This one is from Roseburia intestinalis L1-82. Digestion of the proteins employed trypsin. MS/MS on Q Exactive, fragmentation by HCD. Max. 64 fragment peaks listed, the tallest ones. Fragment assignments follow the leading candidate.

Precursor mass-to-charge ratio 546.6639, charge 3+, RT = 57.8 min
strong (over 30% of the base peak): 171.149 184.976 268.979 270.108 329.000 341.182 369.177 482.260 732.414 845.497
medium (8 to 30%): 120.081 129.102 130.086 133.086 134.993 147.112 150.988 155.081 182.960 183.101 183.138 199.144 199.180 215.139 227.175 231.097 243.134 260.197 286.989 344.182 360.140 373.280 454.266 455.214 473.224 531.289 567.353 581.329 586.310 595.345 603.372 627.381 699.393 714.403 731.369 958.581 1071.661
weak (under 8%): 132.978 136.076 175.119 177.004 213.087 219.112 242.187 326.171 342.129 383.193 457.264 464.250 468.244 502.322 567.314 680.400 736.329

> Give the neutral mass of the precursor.
Using (m/z − 1.00728) × 3, the mass is 1636.970 Da.

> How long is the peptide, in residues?
Residue count: 15.

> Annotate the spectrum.
a2+ at 171.15, int(PGD) at 270.11, int(VPGD) at 369.18, int(PGDVL) at 482.26, y7+ at 845.50, y6+ at 732.41, b2+ at 199.14, y5+ at 603.37, y8+ at 958.58, int(PGDVLI) at 595.35, y1+ at 147.11, int(LET) at 344.18, y2+ at 260.20, int(LETE) at 473.22, y9+ at 1071.66, int(ETE) at 360.14, y3+ at 373.28, y1-NH3+ at 130.09, y6-H2O+ at 714.40, y1-H2O+ at 129.10, int(ETE-H2O) at 342.13, b5+ at 468.24, b6+ at 567.31, int(ILET) at 457.26, y4+ at 502.32, y2-H2O+ at 242.19, int(LET-H2O) at 326.17, b7+ at 680.40

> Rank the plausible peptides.
VVPGDVLILETEIIK
Match confidence: secure, 99%

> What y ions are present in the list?
y1, y2, y3, y4, y5, y6, y7, y8 and y9.

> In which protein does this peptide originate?
3-hydroxyacyl-[acyl-carrier-protein] dehydratase (fabZ, C7G5K8), residues 120 to 134.